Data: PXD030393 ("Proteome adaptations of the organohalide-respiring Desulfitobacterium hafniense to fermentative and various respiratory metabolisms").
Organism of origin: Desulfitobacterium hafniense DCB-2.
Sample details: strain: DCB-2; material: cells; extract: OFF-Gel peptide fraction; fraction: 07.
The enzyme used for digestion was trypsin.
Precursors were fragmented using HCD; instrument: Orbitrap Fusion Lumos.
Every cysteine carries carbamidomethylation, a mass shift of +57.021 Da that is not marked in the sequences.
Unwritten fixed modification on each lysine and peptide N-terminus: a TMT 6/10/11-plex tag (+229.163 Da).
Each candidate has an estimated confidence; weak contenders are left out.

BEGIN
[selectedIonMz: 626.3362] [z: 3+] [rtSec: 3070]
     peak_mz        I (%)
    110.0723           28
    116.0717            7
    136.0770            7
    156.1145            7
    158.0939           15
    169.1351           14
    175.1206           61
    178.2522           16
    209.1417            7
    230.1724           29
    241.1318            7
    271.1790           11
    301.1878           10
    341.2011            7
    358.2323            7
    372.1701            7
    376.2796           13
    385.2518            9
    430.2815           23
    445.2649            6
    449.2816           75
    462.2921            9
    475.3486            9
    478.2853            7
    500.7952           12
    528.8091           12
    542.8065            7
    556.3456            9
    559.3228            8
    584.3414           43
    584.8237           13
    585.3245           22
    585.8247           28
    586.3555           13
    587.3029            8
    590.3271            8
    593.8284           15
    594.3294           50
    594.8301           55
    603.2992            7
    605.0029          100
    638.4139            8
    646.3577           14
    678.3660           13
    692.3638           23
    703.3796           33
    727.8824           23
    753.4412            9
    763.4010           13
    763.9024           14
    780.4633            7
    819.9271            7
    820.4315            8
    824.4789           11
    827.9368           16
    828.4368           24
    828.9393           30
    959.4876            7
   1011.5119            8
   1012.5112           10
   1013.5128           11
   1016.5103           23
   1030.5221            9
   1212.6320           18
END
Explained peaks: 605.0029 precursor-CH4SO³⁺ | 175.1206 y1 | 584.3414 b4-NH3 | 230.1724 intact tag | 1016.5103 y10-CH4SO | 430.2815 y4 | 1212.6320 y12-CH4SO | 158.0939 y1-NH3 | 646.3577 y6 | 271.1790 y2-NH3 | 301.1878 b4²⁺ | 559.3228 y5 | 542.8065 b9²⁺ | 341.2011 b5-NH3²⁺ | 780.4633 b6-NH3 | 959.4876 y9-CH4SO | 445.2649 b3
Ranked matches:
1. GGTRPVGETM[+15.9949]SQ[+0.9840]AAIR | 90%
Chemical formula: C74[13C]4H134N23[15N]O27S
Precursor error: +10.2 ppm
Bonds covered: 7 of 15
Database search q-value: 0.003
From protein: Cobyric acid synthase (cobQ, B8G242)
Order taken from the database: G1-T3, P5-T9, A13-I15